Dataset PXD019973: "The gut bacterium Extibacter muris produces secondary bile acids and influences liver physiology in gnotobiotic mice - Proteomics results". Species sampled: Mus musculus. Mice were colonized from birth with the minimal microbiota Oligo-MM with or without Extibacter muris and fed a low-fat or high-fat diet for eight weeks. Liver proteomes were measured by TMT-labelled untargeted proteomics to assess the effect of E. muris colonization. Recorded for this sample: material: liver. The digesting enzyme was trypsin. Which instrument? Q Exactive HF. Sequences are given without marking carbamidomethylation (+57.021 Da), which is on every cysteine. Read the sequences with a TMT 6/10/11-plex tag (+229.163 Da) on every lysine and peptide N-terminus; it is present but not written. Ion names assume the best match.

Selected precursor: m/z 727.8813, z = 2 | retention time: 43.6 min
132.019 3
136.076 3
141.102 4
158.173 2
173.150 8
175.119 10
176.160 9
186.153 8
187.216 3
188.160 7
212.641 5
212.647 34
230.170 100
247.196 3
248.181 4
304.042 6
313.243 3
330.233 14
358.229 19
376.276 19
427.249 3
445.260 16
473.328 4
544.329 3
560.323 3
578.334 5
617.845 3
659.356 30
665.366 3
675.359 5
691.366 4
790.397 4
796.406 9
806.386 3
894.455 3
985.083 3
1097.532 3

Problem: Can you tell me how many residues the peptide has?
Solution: 9 amino acid residues.

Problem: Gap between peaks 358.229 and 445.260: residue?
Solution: It works out to 87.031, which fits serine (S) (residue mass 87.032).

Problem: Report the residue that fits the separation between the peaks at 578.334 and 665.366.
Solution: The separation is 87.032, consistent with serine (S) at residue mass 87.032.

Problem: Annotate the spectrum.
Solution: 578.334: y3 +KN(+0.98)S | 665.366: y4 +S | 796.406: y5 +M | 1097.532: y8 +SVD | 358.229: b1 +Q | 445.260: b2 +S | 544.329: b3 +V | 659.356: b4 +D | 790.397: b5 +M | 617.845: b7^2 +SK | 675.359: b8^2 +N(+0.98) | 560.323: y3-H2O | 427.249: b2-H2O | 330.233: a1 | 691.366: int DMSK | 230.170: whole tag

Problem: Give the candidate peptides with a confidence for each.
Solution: QSVDMSKN(+0.98)S 0.99

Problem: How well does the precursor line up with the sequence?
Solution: Calc. m/z 727.8817, error -0.5 ppm.

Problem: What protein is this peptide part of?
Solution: Adrenodoxin, mitochondrial (Fdx1, P46656), residues 180 to 188.